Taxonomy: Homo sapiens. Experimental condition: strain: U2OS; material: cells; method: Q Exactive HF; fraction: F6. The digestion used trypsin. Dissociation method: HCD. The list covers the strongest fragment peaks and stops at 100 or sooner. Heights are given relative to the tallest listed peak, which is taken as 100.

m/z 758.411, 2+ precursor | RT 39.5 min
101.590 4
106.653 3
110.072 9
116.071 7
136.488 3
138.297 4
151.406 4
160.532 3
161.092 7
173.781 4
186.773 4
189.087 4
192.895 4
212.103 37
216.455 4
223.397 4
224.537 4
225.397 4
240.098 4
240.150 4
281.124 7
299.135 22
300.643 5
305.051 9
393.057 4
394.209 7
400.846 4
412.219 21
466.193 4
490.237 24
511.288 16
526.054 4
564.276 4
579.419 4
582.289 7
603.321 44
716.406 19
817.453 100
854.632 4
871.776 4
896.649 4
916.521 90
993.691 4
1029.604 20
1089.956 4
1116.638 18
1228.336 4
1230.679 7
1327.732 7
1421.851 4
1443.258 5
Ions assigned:
161.092: a2
189.087: b2
212.103: internal PN
281.124: internal SPN-H2O
299.135: internal SPN
412.219: internal PNSL
490.237: y4
511.288: internal PNSLV
582.289: b6-H2O
603.321: y5
716.406: y6
817.453: y7
916.521: y8
1029.604: y9
1116.638: y10
1230.679: y11
1327.732: y12
Plausible peptides: {"TSPNSLVTILNNSR": "almost certain, 99%"}
Elemental formula: C63H110N20O23
Calculated monoisotopic mass: 1514.8053 Da
Share of listed intensity explained: 75%
Source protein: Transcriptional activator GLI3 (GLI3, P10071)
Neutral mass: 1514.807 Da